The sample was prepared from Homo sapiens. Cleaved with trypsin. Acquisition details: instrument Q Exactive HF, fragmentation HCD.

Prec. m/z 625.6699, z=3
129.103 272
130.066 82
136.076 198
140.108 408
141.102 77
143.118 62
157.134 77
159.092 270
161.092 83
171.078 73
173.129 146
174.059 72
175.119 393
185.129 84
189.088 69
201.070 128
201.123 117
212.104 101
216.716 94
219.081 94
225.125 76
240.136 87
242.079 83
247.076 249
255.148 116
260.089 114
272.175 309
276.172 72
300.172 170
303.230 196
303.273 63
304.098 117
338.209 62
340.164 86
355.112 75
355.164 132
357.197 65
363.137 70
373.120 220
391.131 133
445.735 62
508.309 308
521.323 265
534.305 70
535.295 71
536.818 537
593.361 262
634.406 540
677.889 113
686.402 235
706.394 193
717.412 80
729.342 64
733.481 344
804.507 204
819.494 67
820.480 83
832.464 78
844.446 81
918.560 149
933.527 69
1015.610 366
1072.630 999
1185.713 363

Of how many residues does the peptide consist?
It has 17 residues.

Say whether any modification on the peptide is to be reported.
No reportable modification.

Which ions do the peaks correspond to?
y1 +R = 175.119, y4 +AFK = 521.323, y5 +L = 634.406, y6 +V = 733.481, y7 +A = 804.507, y8 +N = 918.560, y9 +P = 1015.610, y9^2+ = 508.309, y10 +G = 1072.630, y10^2+ = 536.818, y11 +L = 1185.713, y11^2+ = 593.361, y12^2+ +W = 686.402, b2 +MD = 247.076, b3 +G = 304.098, b4 +S = 391.131, y12-17^2+ = 677.889, b4-18 = 373.120, a2 = 219.081, a4 = 363.137, int. LA-28 = 157.134, int. SI-28 = 173.129, int. LA = 185.129, int. SI = 201.123, int. PN = 212.104, int. DGS-18 = 242.079, int. DGS = 260.089, int. IW-28 = 272.175, int. FK = 276.172, int. IW = 300.172, int. GPNA = 340.164, int. WLG = 357.197, immonium W = 159.092

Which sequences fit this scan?
MDGSIWLGPNAVLAFKR
Confidence: very strong